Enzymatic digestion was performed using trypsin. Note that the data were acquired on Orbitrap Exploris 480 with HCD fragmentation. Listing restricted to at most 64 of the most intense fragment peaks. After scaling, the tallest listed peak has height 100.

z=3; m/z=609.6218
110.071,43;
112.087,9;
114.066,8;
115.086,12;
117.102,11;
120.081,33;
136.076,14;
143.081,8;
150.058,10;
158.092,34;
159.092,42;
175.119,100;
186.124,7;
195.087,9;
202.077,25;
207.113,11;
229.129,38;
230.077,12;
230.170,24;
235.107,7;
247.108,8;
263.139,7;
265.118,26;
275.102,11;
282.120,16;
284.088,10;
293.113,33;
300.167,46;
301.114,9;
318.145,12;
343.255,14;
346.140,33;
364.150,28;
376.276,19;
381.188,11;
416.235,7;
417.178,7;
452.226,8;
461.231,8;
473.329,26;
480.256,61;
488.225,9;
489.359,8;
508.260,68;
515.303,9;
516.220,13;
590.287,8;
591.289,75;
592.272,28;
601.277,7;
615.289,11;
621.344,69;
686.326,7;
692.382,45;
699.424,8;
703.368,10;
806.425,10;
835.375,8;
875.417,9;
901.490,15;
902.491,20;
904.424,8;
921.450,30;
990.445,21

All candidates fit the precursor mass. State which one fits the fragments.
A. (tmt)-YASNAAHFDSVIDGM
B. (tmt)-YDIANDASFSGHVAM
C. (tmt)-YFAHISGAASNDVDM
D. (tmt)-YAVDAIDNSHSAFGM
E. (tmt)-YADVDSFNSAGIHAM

Choice B, (tmt)-YDIANDASFSGHVAM. Matched b and y ions: 1 for A, 8 for B, 2 for C, 1 for D and 2 for E.

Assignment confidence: 0.99
Peak identities: [(110.071, "imm H"), (120.081, "imm F"), (136.076, "imm Y"), (150.058, "y1"), (230.170, "cleaved tag"), (282.120, "int SGH"), (301.114, "int AND"), (381.188, "int SGHV"), (508.260, "b2"), (601.277, "y6"), (621.344, "b3"), (692.382, "b4"), (806.425, "b5"), (835.375, "y8"), (904.424, "b6-NH3"), (921.450, "b6")]